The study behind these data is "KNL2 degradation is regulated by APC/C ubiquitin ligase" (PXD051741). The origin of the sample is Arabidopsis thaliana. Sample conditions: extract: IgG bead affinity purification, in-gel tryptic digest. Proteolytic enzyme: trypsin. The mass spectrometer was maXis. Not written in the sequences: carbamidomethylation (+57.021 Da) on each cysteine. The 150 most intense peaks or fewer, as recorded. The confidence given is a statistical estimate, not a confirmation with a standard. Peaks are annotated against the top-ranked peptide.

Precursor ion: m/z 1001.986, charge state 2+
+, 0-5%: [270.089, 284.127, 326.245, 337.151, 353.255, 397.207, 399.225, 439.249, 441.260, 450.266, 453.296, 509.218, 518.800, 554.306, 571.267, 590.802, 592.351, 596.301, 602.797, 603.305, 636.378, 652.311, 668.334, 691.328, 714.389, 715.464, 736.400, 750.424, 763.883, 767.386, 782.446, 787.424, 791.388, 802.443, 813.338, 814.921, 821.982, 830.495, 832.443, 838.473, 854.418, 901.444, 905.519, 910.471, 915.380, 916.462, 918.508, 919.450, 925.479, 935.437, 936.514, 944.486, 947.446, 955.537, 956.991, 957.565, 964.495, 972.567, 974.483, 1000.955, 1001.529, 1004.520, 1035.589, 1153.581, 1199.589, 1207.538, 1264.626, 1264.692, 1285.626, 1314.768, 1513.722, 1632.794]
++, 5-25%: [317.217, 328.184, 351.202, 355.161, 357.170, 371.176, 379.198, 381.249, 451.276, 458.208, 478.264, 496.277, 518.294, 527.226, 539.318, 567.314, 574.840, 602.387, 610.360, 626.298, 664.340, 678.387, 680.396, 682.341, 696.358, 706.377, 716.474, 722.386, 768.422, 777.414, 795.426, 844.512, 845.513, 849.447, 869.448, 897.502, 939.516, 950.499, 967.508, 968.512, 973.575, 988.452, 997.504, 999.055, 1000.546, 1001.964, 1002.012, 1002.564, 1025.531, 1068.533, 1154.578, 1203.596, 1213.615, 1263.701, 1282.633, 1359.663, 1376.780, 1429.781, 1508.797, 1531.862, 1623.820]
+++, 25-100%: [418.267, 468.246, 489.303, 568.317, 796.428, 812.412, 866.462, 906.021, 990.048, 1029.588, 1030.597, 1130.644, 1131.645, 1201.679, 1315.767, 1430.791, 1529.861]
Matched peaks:
706.377 y6
910.471 y8 +GF
997.504 y9 +S
1068.533 y10 +A
1359.663 y13 +FGS
1632.794 y16 +SSV
371.176 b3 +[+26.0157]-LAC
458.208 b4 +S
935.437 b9
527.226 b5-H2O
626.298 b6-H2O
988.452 b10-H2O
Best hit: [+26.0157]-LACSSVFGSASGFTDMLVK
Confidence in the match: uncertain, 40%